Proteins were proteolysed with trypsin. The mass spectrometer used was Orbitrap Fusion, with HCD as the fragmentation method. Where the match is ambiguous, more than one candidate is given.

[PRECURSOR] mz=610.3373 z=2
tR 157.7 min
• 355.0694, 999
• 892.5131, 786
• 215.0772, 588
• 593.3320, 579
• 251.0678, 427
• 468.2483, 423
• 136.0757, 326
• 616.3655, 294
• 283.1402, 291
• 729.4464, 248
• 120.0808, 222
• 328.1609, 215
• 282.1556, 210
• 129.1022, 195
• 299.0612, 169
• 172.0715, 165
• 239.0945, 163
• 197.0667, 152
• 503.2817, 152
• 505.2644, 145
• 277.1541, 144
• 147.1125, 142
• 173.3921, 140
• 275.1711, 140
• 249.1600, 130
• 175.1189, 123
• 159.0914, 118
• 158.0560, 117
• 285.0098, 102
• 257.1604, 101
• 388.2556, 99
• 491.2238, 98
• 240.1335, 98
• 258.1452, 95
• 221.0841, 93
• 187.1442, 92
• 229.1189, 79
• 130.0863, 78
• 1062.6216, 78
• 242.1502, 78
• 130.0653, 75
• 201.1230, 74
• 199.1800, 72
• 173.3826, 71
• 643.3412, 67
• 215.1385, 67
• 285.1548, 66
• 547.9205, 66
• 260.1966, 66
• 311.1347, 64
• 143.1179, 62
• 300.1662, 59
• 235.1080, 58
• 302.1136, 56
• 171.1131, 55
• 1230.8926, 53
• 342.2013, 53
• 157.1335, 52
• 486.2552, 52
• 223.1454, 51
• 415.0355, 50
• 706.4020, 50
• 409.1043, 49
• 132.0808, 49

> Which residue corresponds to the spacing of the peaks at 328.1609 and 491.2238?
The gap comes to 163.0629. The residue that fits is tyrosine (Y), residue mass 163.0633.

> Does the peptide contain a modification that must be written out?
Modified: yes (carbamylation on the N-terminus).

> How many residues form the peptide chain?
Length: 10 residues.

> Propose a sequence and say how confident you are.
(carb)-NGIYIIDLQK
Confidence in the match: 0.85
Not ruled out: none found

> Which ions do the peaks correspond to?
y1-H2O 129.1022 | y1-NH3 130.0863 | Y immonium 136.0757 | y1 147.1125 | b1 158.0560 | b2-H2O 197.0667 | b2 215.0772 | y2-H2O 257.1604 | y2-NH3 258.1452 | y2 275.1711 | a3 300.1662 | b3-NH3 311.1347 | b3 328.1609 | internal IID 342.2013 | y3 388.2556 | y4-NH3 486.2552 | b4 491.2238 | y4 503.2817 | internal YIID 505.2644 | y5 616.3655 | y6 729.4464 | y7 892.5131 | y9 1062.6216